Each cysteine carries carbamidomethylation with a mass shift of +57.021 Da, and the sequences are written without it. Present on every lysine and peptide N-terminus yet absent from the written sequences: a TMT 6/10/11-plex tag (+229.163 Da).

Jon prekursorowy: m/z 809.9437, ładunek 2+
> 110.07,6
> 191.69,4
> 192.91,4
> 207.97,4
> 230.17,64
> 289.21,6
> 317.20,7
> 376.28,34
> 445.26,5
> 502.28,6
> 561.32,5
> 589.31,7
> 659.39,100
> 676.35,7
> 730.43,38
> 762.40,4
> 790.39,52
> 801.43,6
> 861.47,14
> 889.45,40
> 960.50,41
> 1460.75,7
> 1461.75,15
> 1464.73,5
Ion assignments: 376.28 y1 +K | 659.39 y4 +PGE | 730.43 y5 +A | 317.20 b1 +S | 445.26 b2 +Q | 502.28 b3 +G | 589.31 b4 +S | 676.35 b5 +S | 790.39 b6 +N | 889.45 b7 +V | 960.50 b8 +A | 289.21 a1 | 561.32 a4 | 762.40 a6 | 861.47 a7 | 801.43 precursor-NH3(2+) | 230.17 cleaved tag
Call: SQGSSNVAPGEK
Assignment confidence: 99%
Chemical formula: C62[13C]8H117N17[15N]2O24 | Monoisotopic mass: 1617.8728 Da | Mass error: +0.0 ppm | Intensity explained: 91% | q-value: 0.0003 | From protein: Isoform 2 of Cyclin-dependent kinase 13 (CDK13, Q14004-2) | Measured neutral mass: 1617.873 Da | Residues the ladder does not order: P9-E11

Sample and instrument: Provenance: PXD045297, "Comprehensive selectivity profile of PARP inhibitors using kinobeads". Organism: Homo sapiens. Conditions of this sample: material: lysate mix of HEK293, K-562, HepG2 cells and placenta; method: kinobeads pull-down, TMT labelled. Enzymatic digestion was performed using trypsin.